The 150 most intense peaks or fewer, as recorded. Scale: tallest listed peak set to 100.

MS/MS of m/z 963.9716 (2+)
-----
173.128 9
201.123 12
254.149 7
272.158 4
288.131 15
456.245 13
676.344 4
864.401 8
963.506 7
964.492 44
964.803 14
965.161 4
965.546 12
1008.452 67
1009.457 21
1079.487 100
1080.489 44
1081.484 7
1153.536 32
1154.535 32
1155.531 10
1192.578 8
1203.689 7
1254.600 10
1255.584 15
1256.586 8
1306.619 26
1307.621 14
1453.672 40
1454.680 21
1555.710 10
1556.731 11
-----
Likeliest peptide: SLSSVFNIAGSGMSAQNTR (90%)
Modifications: none
Theoretical neutral mass: 1925.9265 Da
Intensity explained: 62%
Cleavages seen: 8 of 18
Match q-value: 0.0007
Organism: Pseudomonas putida
Precursor neutral mass: 1925.929 Da
Fragment annotation: a2 173.128; b2 201.123; b5-H2O 456.245; y6 676.344; y8 864.401; y10 1008.452; y10 isotope 1009.457; y11 1079.487; y11 isotope 1080.489; y11 2nd isotope 1081.484; y12 1192.578; y13 1306.619; y13 isotope 1307.621; y14 1453.672; y14 isotope 1454.680

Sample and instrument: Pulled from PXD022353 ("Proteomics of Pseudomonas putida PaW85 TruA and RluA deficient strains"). Organism: Pseudomonas putida KT2440. Proteins were cut into peptides with trypsin. The mass spectrometer used for acquisition was LTQ Orbitrap XL.